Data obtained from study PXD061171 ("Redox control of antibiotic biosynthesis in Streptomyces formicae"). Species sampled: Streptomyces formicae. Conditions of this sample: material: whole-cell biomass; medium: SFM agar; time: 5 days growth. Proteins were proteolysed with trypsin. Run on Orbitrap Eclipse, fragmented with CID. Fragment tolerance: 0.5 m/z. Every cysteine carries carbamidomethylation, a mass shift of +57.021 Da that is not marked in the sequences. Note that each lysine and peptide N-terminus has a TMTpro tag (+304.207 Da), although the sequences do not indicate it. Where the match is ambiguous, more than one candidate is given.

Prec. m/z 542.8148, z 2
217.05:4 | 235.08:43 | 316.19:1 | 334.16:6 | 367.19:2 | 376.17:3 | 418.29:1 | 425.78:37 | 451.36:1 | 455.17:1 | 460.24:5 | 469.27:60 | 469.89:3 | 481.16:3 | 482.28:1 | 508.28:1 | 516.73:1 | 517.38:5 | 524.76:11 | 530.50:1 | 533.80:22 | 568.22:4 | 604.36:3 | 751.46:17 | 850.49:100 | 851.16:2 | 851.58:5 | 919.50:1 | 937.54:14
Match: LVSFVSE
Confidence: 99%
Other possibilities: none found
Mods: only the fixed ones | Chemical formula: C44[13C]7H82N8[15N]2O15 | Error: +1.3 ppm | Intensity explained: 63% | Backbone bonds with an ion: 6 of 6 | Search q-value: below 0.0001 | Species: Streptomyces formicae | Neutral mass: 1083.615 Da | Order not shown by the fragments: none
Assignments: {"y2": 235.08, "y3": 334.16, "y4": 481.16, "y5": 568.22, "b1": 418.29, "b2": 517.38, "b3": 604.36, "b4": 751.46, "b5": 850.49, "b6": 937.54, "y2-H2O": 217.05, "b6-H2O": 919.50, "precursor-H2O^2+": 533.80, "y4 iso1": 482.28}